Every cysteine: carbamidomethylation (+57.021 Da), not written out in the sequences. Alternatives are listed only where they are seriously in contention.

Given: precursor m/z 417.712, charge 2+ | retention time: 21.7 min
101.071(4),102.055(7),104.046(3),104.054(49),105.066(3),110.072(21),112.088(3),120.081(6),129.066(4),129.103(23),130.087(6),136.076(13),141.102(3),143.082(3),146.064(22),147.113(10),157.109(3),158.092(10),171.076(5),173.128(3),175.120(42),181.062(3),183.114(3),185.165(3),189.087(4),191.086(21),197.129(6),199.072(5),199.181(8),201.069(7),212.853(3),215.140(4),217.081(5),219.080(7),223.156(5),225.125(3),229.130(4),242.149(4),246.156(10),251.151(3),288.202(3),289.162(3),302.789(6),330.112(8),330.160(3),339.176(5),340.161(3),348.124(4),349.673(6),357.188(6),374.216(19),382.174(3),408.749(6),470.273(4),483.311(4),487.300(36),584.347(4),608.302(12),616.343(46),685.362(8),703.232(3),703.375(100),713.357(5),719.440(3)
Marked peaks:
imm. Q: 101.071
imm. E: 102.055
imm. M: 104.054
imm. R-NH3: 112.088
y1-H2O: 157.109
y1-NH3: 158.092
y1: 175.120
internal SE-CO: 189.087
a2: 191.086
internal SE-H2O: 199.072
b2-H2O: 201.069
internal SE: 217.081
b2: 219.080
y2-NH3: 229.130
internal IQ: 242.149
y2: 246.156
b3-H2O: 330.112
b3: 348.124
y3-NH3: 357.188
y3: 374.216
y4-NH3: 470.273
y4: 487.300
y5: 616.343
y6-H2O: 685.362
y6: 703.375
Call: MSEIQAR
Match probability: 99%
Not ruled out: none
Mods: none; Chemical formula: C33H59N11O12S; Theoretical neutral mass: 833.4065 Da; Cleavages seen: 6 of 6; Neutral mass: 833.409 Da; Stretches of unproven order: none

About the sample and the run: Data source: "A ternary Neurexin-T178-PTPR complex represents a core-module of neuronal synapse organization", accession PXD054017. The study's record names Mus musculus and Rattus norvegicus. Proteolysis: trypsin. Acquired with HCD fragmentation.